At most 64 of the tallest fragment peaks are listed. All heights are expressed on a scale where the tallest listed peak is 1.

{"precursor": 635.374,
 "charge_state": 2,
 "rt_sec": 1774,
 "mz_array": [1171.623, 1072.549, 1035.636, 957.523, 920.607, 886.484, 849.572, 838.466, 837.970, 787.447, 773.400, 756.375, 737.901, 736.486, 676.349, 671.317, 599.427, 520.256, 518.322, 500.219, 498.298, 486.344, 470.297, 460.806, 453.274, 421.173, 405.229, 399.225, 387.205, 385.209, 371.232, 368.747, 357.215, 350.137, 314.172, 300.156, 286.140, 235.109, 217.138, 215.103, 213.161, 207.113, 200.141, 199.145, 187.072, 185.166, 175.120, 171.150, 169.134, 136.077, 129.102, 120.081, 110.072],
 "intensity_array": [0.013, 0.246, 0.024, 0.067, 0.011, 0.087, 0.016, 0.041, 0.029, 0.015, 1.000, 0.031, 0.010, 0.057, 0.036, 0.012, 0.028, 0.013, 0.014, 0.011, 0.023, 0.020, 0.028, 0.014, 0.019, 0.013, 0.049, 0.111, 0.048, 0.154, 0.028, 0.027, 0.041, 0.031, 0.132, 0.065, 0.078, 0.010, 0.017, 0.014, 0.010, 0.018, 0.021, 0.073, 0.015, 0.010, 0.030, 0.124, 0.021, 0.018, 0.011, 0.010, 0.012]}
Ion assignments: 110.072 [imm H]; 136.077 [imm Y]; 175.120 [y1+]; 207.113 [a2+]; 235.109 [b2+]; 350.137 [b3+]; 368.747 [y6++]; 421.173 [b4+]; 460.806 [y8++]; 486.344 [y4+]; 518.322 [y9++]; 599.427 [y5+]; 671.317 [b6+]; 736.486 [y6+]; 849.572 [y7+]; 920.607 [y8+]; 1035.636 [y9+]
Potential peptides:
* AYDALHIVVLR [strong, 90%]
PTMs: none
Chemical formula: C59H96N16O15
Calculated monoisotopic mass: 1268.7241 Da
Intensity explained: 12%
Cleavages seen: 7 of 10
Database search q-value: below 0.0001
Protein: EAL domain/GGDEF domain protein (DVU_1959, Q72AN3)
Position in protein: 57-67
Measured neutral mass: 1268.733 Da
Another precursor seems to contribute: VVDALPGVDMVR (2+), giving 199.145 [b2+]; 314.172 [b3+]; 385.209 [b4+]; 405.229 [y3+]; 498.298 [b5+]; 520.256 [y4+]; 676.349 [y6+]; 773.400 [y7+]; 886.484 [y8+]; 957.523 [y9+]; 1072.549 [y10+]; 1171.623 [y11+]

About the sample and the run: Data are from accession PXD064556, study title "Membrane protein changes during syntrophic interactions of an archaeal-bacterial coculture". Species in the dataset: Nitratidesulfovibrio vulgaris str. Hildenborough and Methanococcus maripaludis S2. Conditions of this sample: material: whole cells; medium: CCMA medium, anaerobic, 37 °C; time: stationary phase. Protease used: trypsin. Precursors were fragmented using HCD; instrument: Orbitrap Exploris 480.